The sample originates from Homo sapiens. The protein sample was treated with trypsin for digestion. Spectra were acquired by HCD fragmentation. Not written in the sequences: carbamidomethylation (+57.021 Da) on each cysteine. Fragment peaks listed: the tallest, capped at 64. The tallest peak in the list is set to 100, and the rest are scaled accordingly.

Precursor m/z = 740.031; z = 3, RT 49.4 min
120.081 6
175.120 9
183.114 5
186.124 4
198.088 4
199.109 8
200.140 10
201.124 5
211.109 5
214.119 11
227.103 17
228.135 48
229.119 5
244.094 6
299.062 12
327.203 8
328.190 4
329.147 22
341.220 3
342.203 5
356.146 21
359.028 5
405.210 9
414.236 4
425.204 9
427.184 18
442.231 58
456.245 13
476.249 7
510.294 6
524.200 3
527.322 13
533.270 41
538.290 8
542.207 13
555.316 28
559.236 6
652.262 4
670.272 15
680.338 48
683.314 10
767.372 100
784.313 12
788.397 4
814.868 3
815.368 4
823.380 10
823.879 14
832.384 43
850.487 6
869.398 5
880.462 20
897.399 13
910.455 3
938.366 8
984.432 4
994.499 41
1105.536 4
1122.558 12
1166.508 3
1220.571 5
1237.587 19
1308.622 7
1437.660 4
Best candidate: INVDIPEEAN[+0.9840]QNLSFGATER
Chance of being right: 95%
Runners-up: none found
Formula: C94H148N26O36 | Explained intensity: 83% | Protein match: Leucine-rich repeat-containing protein 40 (LRRC40, Q9H9A6) | Residues: 58-77 | Measured neutral mass: 2217.071 Da
Annotated peaks:
120.081 6 immonium F
175.120 9 y1
183.114 5 LS-18 internal
186.124 4 NV-28 internal
198.088 4 unassigned
199.109 8 PE-28 internal
200.140 10 a2
201.124 5 LS internal
211.109 5 b2-17
214.119 11 NV internal
227.103 17 PE internal
228.135 48 b2
229.119 5 DI internal
244.094 6 N[+0.9840]Q internal
299.062 12 unassigned
327.203 8 b3
328.190 4 VDI internal
329.147 22 NVD internal
341.220 3 unassigned
342.203 5 unassigned
356.146 21 PEE internal
359.028 5 unassigned
405.210 9 y3
414.236 4 a4
425.204 9 b4-17
427.184 18 PEEA internal
442.231 58 b4
456.245 13 unassigned
476.249 7 y4
510.294 6 unassigned
524.200 3 unassigned
527.322 13 a5
533.270 41 y5
538.290 8 b5-17
542.207 13 unassigned
555.316 28 b5
559.236 6 unassigned
652.262 4 unassigned
670.272 15 PEEAN[+0.9840]Q internal
680.338 48 y6
683.314 10 unassigned
767.372 100 y7
784.313 12 unassigned
788.397 4 unassigned
814.868 3 unassigned
815.368 4 unassigned
823.380 10 y15-18^2
823.879 14 y15-17^2
832.384 43 y15^2
850.487 6 unassigned
869.398 5 unassigned
880.462 20 y8
897.399 13 unassigned
910.455 3 b8
938.366 8 unassigned
984.432 4 unassigned
994.499 41 y9
1105.536 4 y10-17
1122.558 12 y10
1166.508 3 unassigned
1220.571 5 unassigned
1237.587 19 y11
1308.622 7 y12
1437.660 4 y13